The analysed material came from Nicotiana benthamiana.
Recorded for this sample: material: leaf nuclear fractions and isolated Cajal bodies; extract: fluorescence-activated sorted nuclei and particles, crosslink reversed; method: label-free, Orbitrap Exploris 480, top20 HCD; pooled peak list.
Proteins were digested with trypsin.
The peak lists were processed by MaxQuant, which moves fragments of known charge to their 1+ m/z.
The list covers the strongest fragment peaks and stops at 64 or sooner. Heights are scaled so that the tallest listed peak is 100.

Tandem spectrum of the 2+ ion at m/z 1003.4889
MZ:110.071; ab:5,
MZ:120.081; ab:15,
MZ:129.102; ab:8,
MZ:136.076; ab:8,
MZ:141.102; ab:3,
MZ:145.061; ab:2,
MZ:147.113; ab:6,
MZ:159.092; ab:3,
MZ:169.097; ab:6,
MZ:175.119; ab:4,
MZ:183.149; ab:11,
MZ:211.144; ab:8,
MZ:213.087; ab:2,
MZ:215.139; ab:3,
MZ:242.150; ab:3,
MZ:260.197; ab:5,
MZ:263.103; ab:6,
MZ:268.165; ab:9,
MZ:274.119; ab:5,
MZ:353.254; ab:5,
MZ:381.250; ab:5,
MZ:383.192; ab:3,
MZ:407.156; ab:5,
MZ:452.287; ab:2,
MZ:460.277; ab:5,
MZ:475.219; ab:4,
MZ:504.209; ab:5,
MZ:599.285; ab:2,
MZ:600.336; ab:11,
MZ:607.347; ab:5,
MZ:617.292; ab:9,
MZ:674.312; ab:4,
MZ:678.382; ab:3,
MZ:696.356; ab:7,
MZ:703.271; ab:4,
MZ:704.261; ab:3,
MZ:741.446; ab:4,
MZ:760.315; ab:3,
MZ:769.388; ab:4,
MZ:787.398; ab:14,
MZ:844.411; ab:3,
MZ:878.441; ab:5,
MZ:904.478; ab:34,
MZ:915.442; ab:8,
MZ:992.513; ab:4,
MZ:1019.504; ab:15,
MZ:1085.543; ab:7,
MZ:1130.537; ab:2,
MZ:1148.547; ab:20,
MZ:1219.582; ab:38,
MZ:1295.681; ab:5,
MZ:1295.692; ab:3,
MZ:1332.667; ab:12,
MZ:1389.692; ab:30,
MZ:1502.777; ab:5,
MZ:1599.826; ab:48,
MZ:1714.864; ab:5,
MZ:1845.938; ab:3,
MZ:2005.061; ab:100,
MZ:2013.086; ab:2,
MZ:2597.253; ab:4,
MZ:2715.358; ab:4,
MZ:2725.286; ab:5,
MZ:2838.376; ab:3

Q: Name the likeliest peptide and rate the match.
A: GSFDPLGLAEDPEAFAELK (confidence 0.99)

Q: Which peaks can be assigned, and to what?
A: [(120.081, "imm(F)"), (129.102, "y1-H2O"), (145.061, "b2"), (147.113, "y1"), (183.149, "int(PL-CO)"), (211.144, "int(PL)"), (213.087, "int(DP)"), (242.150, "int(GLA)"), (260.197, "y2"), (263.103, "int(FD)"), (268.165, "int(PLG)"), (274.119, "b3-H2O"), (381.250, "int(PLGL)"), (383.192, "int(DPLG)"), (407.156, "b4"), (452.287, "int(PLGLA)"), (460.277, "y4"), (504.209, "b5"), (599.285, "b6-H2O"), (607.347, "y5"), (617.292, "b6"), (674.312, "b7"), (678.382, "y6"), (769.388, "b8-H2O"), (787.398, "b8"), (904.478, "y8"), (1019.504, "y9"), (1130.537, "y10-H2O"), (1148.547, "y10"), (1219.582, "y11"), (1332.667, "y12"), (1389.692, "y13"), (1502.777, "y14"), (1599.826, "y15"), (1714.864, "y16")]